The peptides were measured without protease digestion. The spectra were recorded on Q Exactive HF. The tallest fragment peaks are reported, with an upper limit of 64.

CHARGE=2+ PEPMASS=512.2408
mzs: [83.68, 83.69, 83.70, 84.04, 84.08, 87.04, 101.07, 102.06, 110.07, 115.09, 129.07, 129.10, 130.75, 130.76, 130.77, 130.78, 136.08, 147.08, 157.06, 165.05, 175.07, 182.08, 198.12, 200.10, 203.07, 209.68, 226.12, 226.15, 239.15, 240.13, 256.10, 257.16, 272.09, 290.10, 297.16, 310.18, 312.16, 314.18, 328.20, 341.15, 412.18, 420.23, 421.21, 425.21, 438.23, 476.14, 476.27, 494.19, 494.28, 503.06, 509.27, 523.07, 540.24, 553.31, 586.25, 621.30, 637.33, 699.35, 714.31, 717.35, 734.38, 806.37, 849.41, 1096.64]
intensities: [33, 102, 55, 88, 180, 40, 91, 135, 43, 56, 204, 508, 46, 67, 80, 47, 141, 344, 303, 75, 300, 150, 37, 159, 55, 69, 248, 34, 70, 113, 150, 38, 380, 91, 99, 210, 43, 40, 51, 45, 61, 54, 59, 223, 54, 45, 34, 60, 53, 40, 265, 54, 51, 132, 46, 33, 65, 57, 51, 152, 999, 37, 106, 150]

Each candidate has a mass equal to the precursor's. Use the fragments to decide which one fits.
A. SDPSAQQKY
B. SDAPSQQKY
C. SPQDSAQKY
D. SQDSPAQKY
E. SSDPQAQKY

Candidate E.

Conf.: confident
Assigned peaks: y1 182.08; y2 310.18; y3 438.23; y4 509.27; y5 637.33; y6 734.38; y7 849.41; y7(2+) 425.21; b2 175.07; b3 290.10; b6 586.25; b7 714.31; y3-18 420.23; y3-17 421.21; y6-17 717.35; b2-18 157.06; b3-18 272.09; a2 147.08; internal PQ-28 198.12; internal QA 200.10; internal SD 203.07; internal PQ 226.12; internal QK 257.16; internal PQA 297.16; internal AQK 328.20; internal DPQ 341.15; internal DPQA 412.18; internal PQAQK 553.31; Q-17 immonium 84.04; K-17 immonium 84.08; Q immonium 101.07; Y immonium 136.08